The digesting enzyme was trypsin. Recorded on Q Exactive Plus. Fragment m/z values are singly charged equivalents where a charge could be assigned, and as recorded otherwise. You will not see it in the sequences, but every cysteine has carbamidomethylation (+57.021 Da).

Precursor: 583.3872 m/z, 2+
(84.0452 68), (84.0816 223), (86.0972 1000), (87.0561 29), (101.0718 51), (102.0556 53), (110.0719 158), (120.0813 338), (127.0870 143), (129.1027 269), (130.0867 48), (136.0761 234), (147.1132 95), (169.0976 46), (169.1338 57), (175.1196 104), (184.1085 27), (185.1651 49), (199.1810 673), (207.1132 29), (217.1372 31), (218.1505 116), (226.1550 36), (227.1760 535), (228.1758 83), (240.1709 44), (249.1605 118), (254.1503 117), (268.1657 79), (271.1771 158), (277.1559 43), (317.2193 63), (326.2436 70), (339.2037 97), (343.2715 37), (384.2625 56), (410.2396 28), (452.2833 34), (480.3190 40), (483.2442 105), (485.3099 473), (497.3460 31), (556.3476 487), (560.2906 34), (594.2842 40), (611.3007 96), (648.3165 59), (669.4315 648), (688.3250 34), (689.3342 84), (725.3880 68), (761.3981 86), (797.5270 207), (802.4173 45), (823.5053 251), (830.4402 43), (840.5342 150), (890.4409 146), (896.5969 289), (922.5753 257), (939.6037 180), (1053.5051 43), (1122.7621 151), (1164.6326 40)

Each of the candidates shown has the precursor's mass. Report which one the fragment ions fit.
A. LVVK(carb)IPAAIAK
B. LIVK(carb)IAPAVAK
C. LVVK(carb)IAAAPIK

The answer is B. Count the b and y ions that match: 2 for A, 11 for B and 1 for C.

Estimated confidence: strong, 90%
What each peak is:
147.1132,y_1+
218.1505,y_2+
317.2193,y_3+
485.3099,y_5+
556.3476,y_6+
669.4315,y_7+
840.5342,y_8+
939.6037,y_9+
227.1760,b_2+
326.2436,b_3+
497.3460,b_4+
129.1027,y_1-H2O+
130.0867,y_1-NH3+
823.5053,y_8-NH3+
922.5753,y_9-NH3+
480.3190,b_4-NH3+
199.1810,a_2+
169.0976,int. AP
268.1657,int. PAV
271.1771,int. VK(carb)
339.2037,int. APAV
384.2625,int. IVK(carb)
84.0816,immonium K-NH3
86.0972,immonium L/I